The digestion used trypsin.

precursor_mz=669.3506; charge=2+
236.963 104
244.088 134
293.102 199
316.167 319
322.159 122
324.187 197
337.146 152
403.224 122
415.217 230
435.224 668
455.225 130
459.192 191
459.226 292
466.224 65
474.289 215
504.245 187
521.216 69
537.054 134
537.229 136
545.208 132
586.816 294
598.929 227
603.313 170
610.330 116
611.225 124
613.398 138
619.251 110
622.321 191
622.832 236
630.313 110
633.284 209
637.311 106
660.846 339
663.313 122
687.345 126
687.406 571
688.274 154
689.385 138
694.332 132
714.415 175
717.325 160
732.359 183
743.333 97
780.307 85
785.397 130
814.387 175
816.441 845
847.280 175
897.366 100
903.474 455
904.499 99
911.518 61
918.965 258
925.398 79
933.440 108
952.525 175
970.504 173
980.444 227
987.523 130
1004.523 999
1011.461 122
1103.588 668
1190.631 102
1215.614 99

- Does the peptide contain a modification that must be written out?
  No, there is none to report.

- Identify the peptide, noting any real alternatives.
  FSVTSENVDLVK (99%)

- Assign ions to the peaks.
  316.167 is b3-18 | 435.224 is b4 | 474.289 is y4 | 504.245 is b5-18 | 586.816 is y11-18^2 | 633.284 is b6-18 | 660.846 is p-17^2 | 687.406 is y6 | 816.441 is y7 | 903.474 is y8 | 1004.523 is y9 | 1103.588 is y10 | 1190.631 is y11

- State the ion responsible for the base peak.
  That's y9 at m/z 1004.523, in other words the last 9 residues (TSENVDLVK), charge 1+.